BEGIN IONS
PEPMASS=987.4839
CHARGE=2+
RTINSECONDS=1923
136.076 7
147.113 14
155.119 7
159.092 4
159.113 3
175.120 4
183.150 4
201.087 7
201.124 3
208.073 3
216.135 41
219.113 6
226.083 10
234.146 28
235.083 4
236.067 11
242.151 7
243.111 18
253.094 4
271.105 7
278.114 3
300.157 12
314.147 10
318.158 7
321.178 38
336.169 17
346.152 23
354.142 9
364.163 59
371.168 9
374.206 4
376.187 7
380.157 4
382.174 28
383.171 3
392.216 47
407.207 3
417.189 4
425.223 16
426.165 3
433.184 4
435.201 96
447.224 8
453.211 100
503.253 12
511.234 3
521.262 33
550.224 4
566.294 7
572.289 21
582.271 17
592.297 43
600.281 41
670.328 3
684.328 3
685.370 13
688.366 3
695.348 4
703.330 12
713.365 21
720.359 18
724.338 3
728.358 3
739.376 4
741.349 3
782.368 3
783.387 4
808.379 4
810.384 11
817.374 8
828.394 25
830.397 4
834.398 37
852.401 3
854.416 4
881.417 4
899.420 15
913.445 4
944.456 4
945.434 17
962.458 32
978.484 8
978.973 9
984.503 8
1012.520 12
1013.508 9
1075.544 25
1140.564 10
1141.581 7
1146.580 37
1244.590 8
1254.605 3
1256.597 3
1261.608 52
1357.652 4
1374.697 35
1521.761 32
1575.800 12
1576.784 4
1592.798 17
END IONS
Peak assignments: nothing assigned
Shortlist: unidentified
Observed mass: 1972.953 Da

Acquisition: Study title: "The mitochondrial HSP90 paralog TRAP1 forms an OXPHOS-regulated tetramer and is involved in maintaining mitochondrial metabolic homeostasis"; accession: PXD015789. The sample originates from Homo sapiens. Enzymatic digestion was performed using trypsin. Which instrument and fragmentation? Q Exactive and HCD.